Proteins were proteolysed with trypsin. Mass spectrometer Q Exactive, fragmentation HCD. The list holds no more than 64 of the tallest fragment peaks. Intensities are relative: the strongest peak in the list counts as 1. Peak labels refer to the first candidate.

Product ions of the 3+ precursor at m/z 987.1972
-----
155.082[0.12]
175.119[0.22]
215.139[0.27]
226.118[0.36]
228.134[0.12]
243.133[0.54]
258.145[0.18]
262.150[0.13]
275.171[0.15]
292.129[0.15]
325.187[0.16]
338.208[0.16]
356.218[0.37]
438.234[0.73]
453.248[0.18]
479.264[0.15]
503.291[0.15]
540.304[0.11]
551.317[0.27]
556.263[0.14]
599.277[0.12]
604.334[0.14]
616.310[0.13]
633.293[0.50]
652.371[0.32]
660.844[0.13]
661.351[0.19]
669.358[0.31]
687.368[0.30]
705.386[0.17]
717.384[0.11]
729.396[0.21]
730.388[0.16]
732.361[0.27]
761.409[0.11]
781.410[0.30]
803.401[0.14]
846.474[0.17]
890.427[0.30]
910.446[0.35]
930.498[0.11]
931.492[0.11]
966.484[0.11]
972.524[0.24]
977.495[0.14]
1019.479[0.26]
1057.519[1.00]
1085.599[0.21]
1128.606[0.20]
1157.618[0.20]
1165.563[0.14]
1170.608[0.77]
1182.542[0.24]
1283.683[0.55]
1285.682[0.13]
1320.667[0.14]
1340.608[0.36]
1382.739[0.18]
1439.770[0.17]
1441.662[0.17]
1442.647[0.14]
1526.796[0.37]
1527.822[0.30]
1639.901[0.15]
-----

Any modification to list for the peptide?
No modification to report.

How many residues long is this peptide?
Residues: 26.

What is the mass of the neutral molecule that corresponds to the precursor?
The expression (m/z − 1.00728) × 3 evaluates to 2958.570 Da.

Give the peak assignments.
275.171 (y2+) | 438.234 (y3+) | 551.317 (y4+) | 652.371 (y5+) | 781.410 (y6+) | 910.446 (y7+) | 1057.519 (y8+) | 1170.608 (y9+) | 1283.683 (y10+) | 1382.739 (y11+) | 1439.770 (y12+) | 1526.796 (y13+) | 1639.901 (y14+) | 243.133 (b2+) | 356.218 (b3+) | 503.291 (b4+) | 604.334 (b5+) | 705.386 (b6+) | 930.498 (b9+) | 1157.618 (b11+) | 1320.667 (b12+) | 258.145 (y2-NH3+) | 338.208 (b3-H2O+) | 687.368 (b6-H2O+) | 215.139 (a2+) | 155.082 (PG internal) | 226.118 (PGA internal) | 228.134 (VQ internal) | 292.129 (QY internal) | 325.187 (PGAV internal) | 453.248 (PGAVQ internal) | 616.310 (PGAVQY internal)

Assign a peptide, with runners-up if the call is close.
ELLFTTPGAVQYLSGVILFEETLYQK, probability 99%

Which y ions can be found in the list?
y2, y3, y4, y5, y6, y7, y8, y9, y10, y11, y12, y13 and y14.

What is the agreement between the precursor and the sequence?
A theoretical m/z of 987.1950 puts the error at +2.3 ppm.

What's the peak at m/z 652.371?
Ion y5+ is the peak at m/z 652.371: the last 5 residues (TLYQK), charge 1+.

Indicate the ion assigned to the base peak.
Assignment for m/z 1057.519: y8+, i.e. the last 8 residues (FEETLYQK), charge 1+.